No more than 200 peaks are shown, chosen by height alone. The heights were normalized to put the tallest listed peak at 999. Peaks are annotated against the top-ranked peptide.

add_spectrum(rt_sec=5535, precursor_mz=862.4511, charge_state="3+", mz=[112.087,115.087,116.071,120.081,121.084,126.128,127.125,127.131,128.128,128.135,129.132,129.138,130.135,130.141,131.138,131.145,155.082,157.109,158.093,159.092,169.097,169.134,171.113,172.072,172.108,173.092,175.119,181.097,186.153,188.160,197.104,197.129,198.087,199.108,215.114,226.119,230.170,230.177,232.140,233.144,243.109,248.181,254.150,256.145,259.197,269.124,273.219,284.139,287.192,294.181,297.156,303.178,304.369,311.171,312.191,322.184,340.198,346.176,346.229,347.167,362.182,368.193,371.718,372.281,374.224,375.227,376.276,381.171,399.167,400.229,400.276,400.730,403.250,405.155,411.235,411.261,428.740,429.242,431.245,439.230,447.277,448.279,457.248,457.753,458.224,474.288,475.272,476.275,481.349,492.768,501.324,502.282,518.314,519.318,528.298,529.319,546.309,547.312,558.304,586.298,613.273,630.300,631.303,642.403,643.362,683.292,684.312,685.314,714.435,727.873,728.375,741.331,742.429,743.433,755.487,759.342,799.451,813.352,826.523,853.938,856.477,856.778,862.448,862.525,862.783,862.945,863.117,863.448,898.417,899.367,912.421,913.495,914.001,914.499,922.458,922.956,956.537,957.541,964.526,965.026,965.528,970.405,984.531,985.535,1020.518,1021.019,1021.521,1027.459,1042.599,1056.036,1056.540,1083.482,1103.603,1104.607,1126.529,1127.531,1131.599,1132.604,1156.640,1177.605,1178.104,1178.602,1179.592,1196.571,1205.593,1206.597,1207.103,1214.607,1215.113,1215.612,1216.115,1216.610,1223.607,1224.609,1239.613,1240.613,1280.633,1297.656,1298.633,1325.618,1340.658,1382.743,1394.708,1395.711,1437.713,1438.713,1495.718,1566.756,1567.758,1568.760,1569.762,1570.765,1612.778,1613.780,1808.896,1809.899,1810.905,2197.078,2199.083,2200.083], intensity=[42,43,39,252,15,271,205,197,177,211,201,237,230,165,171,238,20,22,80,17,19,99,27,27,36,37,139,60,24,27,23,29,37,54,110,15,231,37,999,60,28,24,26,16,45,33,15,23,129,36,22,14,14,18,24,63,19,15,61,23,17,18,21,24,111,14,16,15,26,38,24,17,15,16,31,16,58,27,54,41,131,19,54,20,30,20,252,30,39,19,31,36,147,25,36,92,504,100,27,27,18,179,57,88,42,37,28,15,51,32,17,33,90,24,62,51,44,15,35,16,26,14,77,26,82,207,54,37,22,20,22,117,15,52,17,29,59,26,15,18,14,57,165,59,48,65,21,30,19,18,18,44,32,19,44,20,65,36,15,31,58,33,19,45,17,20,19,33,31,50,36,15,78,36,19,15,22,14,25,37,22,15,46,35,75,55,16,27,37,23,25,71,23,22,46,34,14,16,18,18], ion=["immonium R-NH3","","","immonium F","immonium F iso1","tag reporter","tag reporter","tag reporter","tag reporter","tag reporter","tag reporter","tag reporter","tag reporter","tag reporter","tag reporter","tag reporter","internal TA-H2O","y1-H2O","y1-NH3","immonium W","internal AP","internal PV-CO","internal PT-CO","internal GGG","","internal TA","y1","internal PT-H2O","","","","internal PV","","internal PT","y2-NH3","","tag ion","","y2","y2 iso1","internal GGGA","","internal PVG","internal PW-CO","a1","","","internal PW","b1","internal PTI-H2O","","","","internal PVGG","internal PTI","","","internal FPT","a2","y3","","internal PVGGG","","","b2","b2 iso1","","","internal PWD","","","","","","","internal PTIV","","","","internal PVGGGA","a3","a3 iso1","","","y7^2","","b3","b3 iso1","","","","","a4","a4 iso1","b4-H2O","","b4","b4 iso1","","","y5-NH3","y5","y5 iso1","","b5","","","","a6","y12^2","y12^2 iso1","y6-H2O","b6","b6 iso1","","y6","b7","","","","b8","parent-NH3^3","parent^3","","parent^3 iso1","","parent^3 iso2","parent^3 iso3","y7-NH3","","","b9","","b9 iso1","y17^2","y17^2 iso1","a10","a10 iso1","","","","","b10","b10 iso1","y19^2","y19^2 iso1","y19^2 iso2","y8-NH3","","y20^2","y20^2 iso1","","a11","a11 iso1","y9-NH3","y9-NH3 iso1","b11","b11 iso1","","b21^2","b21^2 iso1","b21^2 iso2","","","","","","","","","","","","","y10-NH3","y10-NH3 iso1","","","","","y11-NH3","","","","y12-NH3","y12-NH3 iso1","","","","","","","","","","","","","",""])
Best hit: [TMT6plex]-GSTAPVGGGAFPTIVEREPWDGR [99%]
Monoisotopic mass: 2584.3237 Da
Precursor mass error: +3.0 ppm
Matched intensity: 75%
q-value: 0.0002
From protein: Protein disulfide-isomerase A6 (PDIA6, Q15084)
Position in protein: 393-415
Taxon: Homo sapiens
Order not fixed by the main ion series: P12-E16, P19-W20
Another precursor seems to contribute: [TMT6plex]-GLELIASENFC[Carbamidomethyl]SR, 2+, precursor 862.95. Ions: 400.28 b2, 529.32 b3, 642.40 b4, 683.29 y5, 755.49 b5, 826.52 b6, 899.37 y7, 970.41 y8, 1042.60 b8, 1083.48 y9, 1156.64 b9, 1196.57 y10, 1325.62 y11

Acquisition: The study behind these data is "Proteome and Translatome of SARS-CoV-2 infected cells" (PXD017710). The sample under study is from Homo sapiens. Sample conditions: run type: fraction series; material: cells; fraction: 5. Digestion was done with trypsin. Fragmentation was carried out by HCD, with Q Exactive HF as the instrument.